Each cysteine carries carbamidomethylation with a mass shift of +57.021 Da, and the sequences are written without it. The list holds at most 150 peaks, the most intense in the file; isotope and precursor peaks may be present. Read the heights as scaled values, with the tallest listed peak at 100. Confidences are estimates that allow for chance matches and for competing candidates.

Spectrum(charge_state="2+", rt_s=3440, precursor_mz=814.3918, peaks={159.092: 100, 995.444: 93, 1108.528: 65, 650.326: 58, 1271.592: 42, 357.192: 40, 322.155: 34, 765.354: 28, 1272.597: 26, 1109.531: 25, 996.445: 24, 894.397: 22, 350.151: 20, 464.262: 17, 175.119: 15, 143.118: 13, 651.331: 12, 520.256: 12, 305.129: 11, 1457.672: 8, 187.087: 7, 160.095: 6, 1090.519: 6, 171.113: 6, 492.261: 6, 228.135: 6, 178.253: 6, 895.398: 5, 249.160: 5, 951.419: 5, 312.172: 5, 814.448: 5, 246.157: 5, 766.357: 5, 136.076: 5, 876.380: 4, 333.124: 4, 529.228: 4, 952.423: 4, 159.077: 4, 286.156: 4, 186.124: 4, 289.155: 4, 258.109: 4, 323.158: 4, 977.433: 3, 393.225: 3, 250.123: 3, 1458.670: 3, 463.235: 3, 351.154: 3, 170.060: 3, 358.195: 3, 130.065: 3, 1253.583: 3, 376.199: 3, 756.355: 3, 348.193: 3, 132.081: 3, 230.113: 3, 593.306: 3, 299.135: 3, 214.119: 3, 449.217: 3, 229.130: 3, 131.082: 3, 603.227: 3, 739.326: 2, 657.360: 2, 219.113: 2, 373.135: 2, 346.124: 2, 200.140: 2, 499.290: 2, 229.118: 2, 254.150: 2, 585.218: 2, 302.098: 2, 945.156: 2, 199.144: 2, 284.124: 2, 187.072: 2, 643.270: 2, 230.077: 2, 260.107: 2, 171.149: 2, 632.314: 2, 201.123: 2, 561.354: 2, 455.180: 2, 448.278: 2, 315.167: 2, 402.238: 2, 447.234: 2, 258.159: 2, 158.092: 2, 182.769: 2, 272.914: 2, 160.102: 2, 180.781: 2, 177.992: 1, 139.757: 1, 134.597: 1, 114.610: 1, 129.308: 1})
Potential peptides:
#1 AVWYITEDGEAFAR (confident, 99%)
Formula: C75H106N18O23; Mass error: +0.8 ppm; Share of listed intensity explained: 83%; Backbone bonds with an ion: 12 of 13; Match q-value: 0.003; Stretches of unproven order: A1-V2
Fragment ions: 175.119 [y1 +R]; 246.157 [y2 +A]; 393.225 [y3 +F]; 464.262 [y4 +A]; 593.306 [y5 +E]; 650.326 [y6 +G]; 765.354 [y7 +D]; 894.397 [y8 +E]; 995.444 [y9 +T]; 1108.528 [y10 +I]; 1271.592 [y11 +Y]; 1457.672 [y12 +W]; 171.113 [b2 +AV]; 357.192 [b3 +W]; 520.256 [b4 +Y]; 158.092 [y1-NH3]; 229.130 [y2-NH3]; 376.199 [y3-NH3]; 447.234 [y4-NH3]; 632.314 [y6-H2O]; 876.380 [y8-H2O]; 977.433 [y9-H2O]; 1090.519 [y10-H2O]; 1253.583 [y11-H2O]; 143.118 [a2]; 492.261 [a4]; 159.077 [int(GE-CO)]; 187.072 [int(GE)]; 219.113 [int(AF)]; 258.109 [int(GEA)]; 258.159 [int(VW-CO)]; 286.156 [int(VW)]; 302.098 [int(EDG)]; 322.155 [int(WY-CO)]; 346.124 [int(TED)]; 350.151 [int(WY)]; 373.135 [int(DGEA)]; 449.217 [int(VWY)]; 463.235 [int(WYI)]; 136.076 [immonium Y]; 159.092 [immonium W]; 160.095 [immonium W isotope]; 323.158 [int(WY-CO) isotope]; 351.154 [int(WY) isotope]; 358.195 [b3 isotope]; 651.331 [y6 isotope]; 766.357 [y7 isotope]; 895.398 [y8 isotope]; 996.445 [y9 isotope]; 1109.531 [y10 isotope]; 1272.597 [y11 isotope]; 1458.670 [y12 isotope]

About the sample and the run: Sample organism: Verticillium dahliae. Sample details: strain: Vd592; material: mycelium. The digesting enzyme was trypsin. Acquisition: HCD on Q Exactive.